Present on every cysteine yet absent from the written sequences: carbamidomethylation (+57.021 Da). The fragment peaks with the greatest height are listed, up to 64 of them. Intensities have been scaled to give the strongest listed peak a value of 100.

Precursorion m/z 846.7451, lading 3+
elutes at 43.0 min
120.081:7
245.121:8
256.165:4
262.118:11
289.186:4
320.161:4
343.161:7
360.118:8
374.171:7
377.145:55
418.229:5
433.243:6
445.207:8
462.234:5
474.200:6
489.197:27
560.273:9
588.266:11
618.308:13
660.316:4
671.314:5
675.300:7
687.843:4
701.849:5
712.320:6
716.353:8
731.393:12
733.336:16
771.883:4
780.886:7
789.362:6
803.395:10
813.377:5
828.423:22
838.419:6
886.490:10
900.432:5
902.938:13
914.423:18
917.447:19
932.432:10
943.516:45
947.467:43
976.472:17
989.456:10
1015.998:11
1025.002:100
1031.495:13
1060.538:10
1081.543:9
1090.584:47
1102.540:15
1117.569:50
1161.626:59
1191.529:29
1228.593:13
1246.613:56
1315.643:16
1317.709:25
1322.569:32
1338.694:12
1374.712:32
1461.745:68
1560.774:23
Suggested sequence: FNDLPFEDVSKEGITLDEAEAAK
Estimated probability: 99%
Other candidates: nothing close
Modifications: none
Formula: C112H172N26O41
Monoisotopic mass: 2537.2173 Da
Protein match: Heat shock protein 90 (PPAR00522_LOCUS21961, A0A7S0YTP6)
Precursor neutral mass: 2537.213 Da
Assigned peaks:
y19²⁺	1025.002
y14	1461.745
y12	1246.613
b3	377.145
y11	1117.569
y9	947.467
y13	1374.712
int PFED	489.197
y18²⁺	976.472
y7	733.336
y17²⁺	902.938
y12-H2O	1228.593
y6	618.308
int PFEDV	588.266
b2	262.118
y19-H2O²⁺	1015.998
y20²⁺	1081.543
b3-NH3	360.118
imm F	120.081
int PFEDVS	675.300
int NDL	343.161
int PFE	374.171
y16²⁺	838.419
y4	418.229
y3	289.186

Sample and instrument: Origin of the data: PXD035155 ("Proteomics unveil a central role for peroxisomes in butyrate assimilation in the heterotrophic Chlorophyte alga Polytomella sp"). Species sampled: Polytomella sp. SAG 198.80. The sample: strain: SAG 198.80; material: cells; medium: HBP medium with butyrate (1 gC/L); time: exponential growth phase. Peptides were generated by digestion with trypsin. Analysis was carried out on Q Exactive HF.